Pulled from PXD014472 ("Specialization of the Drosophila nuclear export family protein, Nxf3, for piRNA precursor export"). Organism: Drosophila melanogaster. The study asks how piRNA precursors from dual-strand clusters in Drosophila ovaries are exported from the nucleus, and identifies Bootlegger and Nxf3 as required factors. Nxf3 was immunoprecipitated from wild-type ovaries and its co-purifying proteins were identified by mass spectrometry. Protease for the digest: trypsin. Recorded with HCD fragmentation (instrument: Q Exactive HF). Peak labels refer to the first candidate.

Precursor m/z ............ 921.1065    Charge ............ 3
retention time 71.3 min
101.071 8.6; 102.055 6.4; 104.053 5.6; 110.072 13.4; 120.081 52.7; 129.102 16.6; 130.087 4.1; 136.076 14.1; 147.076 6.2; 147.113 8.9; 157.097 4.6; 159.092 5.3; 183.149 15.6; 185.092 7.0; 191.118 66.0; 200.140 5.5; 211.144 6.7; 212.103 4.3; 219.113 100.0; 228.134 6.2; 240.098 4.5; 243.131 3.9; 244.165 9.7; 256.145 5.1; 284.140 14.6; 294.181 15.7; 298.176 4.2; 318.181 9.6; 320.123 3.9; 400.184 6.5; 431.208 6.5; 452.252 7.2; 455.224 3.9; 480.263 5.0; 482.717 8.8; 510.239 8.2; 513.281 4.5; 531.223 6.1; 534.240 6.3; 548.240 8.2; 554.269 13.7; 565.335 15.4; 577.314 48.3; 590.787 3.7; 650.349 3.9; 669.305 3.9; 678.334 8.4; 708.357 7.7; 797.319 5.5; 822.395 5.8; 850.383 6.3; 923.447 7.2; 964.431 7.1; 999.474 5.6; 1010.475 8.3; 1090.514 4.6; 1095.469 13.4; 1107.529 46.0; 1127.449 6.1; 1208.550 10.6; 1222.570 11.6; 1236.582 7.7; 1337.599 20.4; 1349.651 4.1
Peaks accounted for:
b2	219.113
a2	191.118
immonium F	120.081
y4	577.314
y9	1107.529
y1-H2O	129.102
y2	294.181
PI-CO internal	183.149
PW internal	284.140
y9²⁺	554.269
immonium H	110.072
y21²⁺	1222.570
b3	318.181
y1	147.113
PISGWH internal	678.334
y8	1010.475
y10	1236.582
y5	708.357
y7	923.447
PS internal	185.092
PI internal	211.144
PWF internal	431.208
PSTN internal	400.184
immonium E	102.055
PSTNM internal	531.223
y6	822.395
immonium M	104.053
immonium W	159.092
PW-CO internal	256.145
y3	480.263
PS-CO internal	157.097
y9-NH3	1090.514
PIS internal	298.176
y11	1349.651
y1-NH3	130.087
Match: AFVPISGWHGDNMLEPSTNMPWFK, probability 0.99
Mods: none
Calculated monoisotopic mass: 2760.2829 Da
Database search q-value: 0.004
Observed mass: 2760.298 Da
Termini: one end was not made by the enzyme